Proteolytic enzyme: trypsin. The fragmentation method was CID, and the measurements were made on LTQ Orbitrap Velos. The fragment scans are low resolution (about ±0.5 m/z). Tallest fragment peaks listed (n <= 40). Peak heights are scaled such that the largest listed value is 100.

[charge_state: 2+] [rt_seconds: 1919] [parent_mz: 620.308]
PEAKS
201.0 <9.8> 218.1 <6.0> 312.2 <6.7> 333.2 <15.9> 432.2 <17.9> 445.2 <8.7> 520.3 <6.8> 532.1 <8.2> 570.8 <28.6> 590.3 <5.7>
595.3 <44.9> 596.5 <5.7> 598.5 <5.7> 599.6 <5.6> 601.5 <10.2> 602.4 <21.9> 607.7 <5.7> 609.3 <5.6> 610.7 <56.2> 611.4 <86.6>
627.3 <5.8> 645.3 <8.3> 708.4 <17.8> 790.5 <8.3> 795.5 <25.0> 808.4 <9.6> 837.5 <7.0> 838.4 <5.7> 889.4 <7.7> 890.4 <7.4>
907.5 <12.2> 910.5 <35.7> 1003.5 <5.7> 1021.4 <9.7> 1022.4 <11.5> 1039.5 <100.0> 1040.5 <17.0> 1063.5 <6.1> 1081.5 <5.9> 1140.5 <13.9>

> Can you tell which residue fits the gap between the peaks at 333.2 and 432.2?
The gap comes to 99.0. The residue that fits is valine (V), residue mass 99.1.

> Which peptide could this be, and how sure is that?
1) VTEDSLYVDAK [almost certain]

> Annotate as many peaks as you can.
y9	1039.5
precursor-18^2	611.4
y5	595.3
y8	910.5
y10^2	570.8
y7	795.5
y4	432.2
y6	708.4
y9 isotope	1040.5
y3	333.2
y10	1140.5
b8	907.5
b9	1022.4
b2	201.0
y9-18	1021.4
b7	808.4
b4	445.2
b7-18	790.5
b6	645.3
b5	532.1
b8-18	889.4
y9^2	520.3
b3-18	312.2
y2	218.1
b6-18	627.3
y5 isotope	596.5

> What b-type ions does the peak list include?
b2, b4, b5, b6, b7, b8 and b9.

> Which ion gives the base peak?
Peak m/z 1039.5 -> y9: the last 9 residues (EDSLYVDAK), charge 1+.